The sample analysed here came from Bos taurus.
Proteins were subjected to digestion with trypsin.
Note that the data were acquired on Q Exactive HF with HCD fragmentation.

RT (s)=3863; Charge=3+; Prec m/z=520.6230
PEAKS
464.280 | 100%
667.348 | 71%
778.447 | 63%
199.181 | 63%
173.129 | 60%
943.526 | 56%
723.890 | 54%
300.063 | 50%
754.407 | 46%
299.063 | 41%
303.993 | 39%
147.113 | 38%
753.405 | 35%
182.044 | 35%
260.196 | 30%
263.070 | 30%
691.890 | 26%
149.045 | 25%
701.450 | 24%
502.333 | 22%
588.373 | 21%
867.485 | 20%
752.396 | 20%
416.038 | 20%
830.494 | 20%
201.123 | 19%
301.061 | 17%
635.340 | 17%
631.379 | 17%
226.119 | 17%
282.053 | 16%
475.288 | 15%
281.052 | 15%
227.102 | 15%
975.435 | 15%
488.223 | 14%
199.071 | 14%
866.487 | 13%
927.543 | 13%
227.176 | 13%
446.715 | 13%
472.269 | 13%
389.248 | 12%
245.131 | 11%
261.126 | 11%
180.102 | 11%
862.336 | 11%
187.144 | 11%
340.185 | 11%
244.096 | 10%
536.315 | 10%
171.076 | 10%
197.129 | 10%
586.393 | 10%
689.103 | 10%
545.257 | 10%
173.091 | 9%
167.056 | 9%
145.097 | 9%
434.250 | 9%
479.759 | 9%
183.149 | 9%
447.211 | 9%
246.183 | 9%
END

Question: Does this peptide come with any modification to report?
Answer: Yes, it has oxidation on M3.

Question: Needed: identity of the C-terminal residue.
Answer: Lysine (K).

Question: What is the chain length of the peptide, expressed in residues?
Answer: The peptide is 13 residues long.

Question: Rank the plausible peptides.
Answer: ILM[Oxidation]DKPEMNIVLK
P(correct): 99%

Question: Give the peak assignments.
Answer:
y1	147.113
a2	199.181
b2	227.176
y2	260.196
y8^2	472.269
y9^2	536.315
y5	586.393
y11^2	667.348
y12-CH4SO^2	691.890
y12^2	723.890
y8	943.526
Further peaks fit a co-eluting peptide: DM[Oxidation]FEILTR, charge 2, m/z 520.76; its peaks: b2 263.070, y3 389.248, y4 502.333, y5 631.379, y6 778.447